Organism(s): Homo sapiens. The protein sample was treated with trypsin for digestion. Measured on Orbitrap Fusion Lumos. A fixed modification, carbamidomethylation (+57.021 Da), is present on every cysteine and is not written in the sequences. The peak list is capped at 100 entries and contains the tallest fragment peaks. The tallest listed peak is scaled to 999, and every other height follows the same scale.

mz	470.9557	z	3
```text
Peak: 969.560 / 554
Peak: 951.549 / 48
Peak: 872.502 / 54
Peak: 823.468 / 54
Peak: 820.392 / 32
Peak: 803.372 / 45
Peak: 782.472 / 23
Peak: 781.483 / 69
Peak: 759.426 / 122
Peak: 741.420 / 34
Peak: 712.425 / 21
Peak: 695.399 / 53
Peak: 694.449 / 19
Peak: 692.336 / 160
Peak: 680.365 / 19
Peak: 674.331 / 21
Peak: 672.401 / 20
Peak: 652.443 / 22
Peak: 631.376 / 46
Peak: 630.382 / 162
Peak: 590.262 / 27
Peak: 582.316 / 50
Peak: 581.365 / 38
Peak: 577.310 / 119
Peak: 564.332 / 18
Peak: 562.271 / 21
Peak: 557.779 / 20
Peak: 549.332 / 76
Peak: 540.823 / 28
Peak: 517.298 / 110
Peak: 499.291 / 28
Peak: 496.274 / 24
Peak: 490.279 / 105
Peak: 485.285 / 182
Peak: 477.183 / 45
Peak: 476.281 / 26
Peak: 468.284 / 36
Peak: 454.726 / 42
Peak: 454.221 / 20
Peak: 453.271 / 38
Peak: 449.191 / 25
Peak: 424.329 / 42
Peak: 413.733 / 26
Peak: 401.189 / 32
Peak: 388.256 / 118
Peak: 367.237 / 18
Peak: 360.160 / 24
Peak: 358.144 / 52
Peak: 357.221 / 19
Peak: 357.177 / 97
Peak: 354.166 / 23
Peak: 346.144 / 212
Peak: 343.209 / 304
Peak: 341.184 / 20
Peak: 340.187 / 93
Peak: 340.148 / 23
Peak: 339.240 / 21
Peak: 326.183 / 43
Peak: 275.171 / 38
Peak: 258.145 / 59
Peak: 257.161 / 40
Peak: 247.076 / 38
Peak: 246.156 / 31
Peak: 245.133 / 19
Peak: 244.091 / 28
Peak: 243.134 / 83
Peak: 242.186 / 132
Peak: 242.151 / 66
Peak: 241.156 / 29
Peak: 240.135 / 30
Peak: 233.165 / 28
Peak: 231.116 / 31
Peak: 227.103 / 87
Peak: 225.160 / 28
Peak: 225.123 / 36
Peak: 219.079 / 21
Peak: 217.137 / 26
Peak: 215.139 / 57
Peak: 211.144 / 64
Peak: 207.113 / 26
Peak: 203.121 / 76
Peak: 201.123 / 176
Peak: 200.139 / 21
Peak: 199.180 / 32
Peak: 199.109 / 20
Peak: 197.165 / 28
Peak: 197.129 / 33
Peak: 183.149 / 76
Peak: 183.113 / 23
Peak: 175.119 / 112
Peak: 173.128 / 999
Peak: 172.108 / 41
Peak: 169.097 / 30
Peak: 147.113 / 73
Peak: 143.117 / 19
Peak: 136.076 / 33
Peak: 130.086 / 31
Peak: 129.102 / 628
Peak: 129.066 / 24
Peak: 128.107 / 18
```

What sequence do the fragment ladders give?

For the precursor at m/z 470.9557 in charge state 3+, the neutral mass is 1409.845 Da.

Series: y; read from: C-terminus; start: water plus a proton (19.018):
y1 147.113: +128.095 = K
y2 275.171: +128.058 = Q
y3 388.256: +113.085 = L/I
y4 517.298: +129.042 = E
y5 630.382: +113.084 = L/I
y6 759.426: +129.044 = E
y7 872.502: +113.076 = L/I
y8 969.560: +97.058 = P
How far from the last y ion to MH+? 441.29 = a gap of unknown composition

b ladder as read from the N-terminus, with a proton (1.007) as the base:
b2 201.123: +200.116 = a gap that may be L/I + S, or T + V (this step gives no order)
b 652.443: +451.320 = a gap of unknown composition
b 781.483: +129.040 = E

Given the precursor mass, the b ion at 201.123 and the y ion at 969.560 break bonds that are 241.18 apart: a gap that may be K + L/I (this step gives no order)

From these steps alone: [200.116][241.18]PLELELQK. Read L as L or I.

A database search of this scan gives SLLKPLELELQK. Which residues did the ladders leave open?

Gap 200.116 -> SL (200.116)
Gap 241.18 -> LK (241.179)
Calculated mass 1409.849 Da; observed 1409.845 Da.

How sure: very strong, 99%
Matched peaks:
y1-H2O: 129.102
y1-NH3: 130.086
y1: 147.113
a2: 173.128
b2-H2O: 183.113
int. PL-CO: 183.149
b2: 201.123
int. PL: 211.144
int. LE-CO: 215.139
int. LE-H2O: 225.123
int. LQ: 242.151
int. LK: 242.186
int. LE: 243.134
y2-H2O: 257.161
y2-NH3: 258.145
y2: 275.171
int. LKP: 339.240
int. PLE: 340.187
y3: 388.256
int. PLEL: 453.271
int. KPLE: 468.284
y8-H2O 2+: 476.281
y8 2+: 485.285
y4-H2O: 499.291
y4: 517.298
y9-NH3 2+: 540.823
y9 2+: 549.332
int. PLELE: 582.316
y5: 630.382
b6: 652.443
int. PLELEL: 695.399
y6-H2O: 741.420
y6: 759.426
b7: 781.483
y7: 872.502
y8-H2O: 951.549
y8: 969.560
Looks chimeric with: MVDMLQDSFPAR (3+), giving y1 175.119, b2 231.116, y2 246.156, y3 343.209, b3 346.144, b4 477.183, y4 490.279, y5 577.310, y6 692.336, y7 820.392